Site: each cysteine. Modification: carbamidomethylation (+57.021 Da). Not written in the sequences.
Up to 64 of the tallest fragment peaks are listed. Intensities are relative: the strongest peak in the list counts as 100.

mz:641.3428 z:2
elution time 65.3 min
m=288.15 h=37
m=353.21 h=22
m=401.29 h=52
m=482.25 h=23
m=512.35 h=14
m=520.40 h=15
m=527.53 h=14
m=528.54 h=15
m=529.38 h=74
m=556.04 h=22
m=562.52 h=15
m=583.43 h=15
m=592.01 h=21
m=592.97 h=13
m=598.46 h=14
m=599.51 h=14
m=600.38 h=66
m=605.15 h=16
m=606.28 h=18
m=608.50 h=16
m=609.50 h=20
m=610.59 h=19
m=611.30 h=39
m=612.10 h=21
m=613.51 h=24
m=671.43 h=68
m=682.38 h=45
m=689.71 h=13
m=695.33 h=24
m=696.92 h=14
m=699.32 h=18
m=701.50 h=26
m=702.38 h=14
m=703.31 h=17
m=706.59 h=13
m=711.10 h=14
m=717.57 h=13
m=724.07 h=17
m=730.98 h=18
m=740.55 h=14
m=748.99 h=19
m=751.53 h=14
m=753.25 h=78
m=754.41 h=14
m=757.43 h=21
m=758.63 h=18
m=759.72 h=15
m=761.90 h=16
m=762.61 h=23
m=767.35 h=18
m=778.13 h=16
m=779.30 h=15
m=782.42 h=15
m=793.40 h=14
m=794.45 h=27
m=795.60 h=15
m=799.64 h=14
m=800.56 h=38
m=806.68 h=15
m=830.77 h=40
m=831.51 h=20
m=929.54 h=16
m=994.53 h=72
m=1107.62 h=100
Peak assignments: 288.15 = y2 | 401.29 = y3 | 529.38 = y4 | 600.38 = y5 | 671.43 = y6 | 800.56 = y7 | 929.54 = y8 | 353.21 = b3 | 482.25 = b4 | 611.30 = b5 | 682.38 = b6 | 753.25 = b7 | 994.53 = b9 | 1107.62 = b10 | 512.35 = y4-NH3 | 612.10 = b5 isotope | 754.41 = b7 isotope
Top candidate: [Gln->pyro-Glu]-QLQEEAAQLIR
Probability: 0.99
Modified residues: cyclisation to pyroglutamate on the N-terminus | Chemical formula: C55H92N16O19 | Calculated mass: 1280.6725 Da | Error: -1.1 ppm | Backbone bonds with an ion: 8 of 10 | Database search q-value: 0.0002 | Neutral mass: 1280.671 Da | Order not fixed by the main ion series: Q1-Q3

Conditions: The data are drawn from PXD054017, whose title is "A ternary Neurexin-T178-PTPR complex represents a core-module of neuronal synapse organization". The study covers Mus musculus and Rattus norvegicus. Sample conditions: material: brain membrane fraction; treatment: affinity purification with anti-NRX1A; method: Orbitrap Elite, CID top10. The protease here was trypsin. Ion dissociation was performed by CID. Expect fragment mass errors of up to 0.5 m/z.